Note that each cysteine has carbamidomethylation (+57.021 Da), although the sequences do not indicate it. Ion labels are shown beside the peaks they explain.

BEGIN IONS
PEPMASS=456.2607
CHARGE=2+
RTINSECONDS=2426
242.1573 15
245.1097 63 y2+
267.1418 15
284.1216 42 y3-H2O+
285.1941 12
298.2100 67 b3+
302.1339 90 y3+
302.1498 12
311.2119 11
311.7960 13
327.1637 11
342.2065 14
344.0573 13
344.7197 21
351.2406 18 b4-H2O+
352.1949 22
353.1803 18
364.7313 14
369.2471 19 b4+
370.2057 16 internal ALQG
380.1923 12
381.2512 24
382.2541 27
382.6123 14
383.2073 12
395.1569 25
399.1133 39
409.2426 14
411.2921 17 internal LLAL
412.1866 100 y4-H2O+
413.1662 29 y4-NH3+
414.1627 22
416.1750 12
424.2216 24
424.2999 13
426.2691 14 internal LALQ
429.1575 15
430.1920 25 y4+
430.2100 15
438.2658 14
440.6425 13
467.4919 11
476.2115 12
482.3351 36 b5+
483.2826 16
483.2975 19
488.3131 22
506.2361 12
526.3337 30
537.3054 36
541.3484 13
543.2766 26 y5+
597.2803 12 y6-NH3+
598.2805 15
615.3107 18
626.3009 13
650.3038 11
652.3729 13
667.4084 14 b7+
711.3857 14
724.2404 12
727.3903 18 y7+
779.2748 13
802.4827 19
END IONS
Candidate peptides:
1. ALLALQGPE [99%]
PTMs: none
Matched intensity: 44%
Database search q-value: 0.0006
Protein match: aminomethyltransferase (gcvT, A0A0H3CD57)
Observed mass: 910.507 Da
Order not shown by the fragments: A1-L2, P8-E9

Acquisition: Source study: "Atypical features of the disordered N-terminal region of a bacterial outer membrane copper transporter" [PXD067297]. The biological source of the sample is Caulobacter vibrioides NA1000. Recorded for this sample: strain: NA1000; medium: PYE. Cleaved with trypsin. Measured on timsTOF Pro.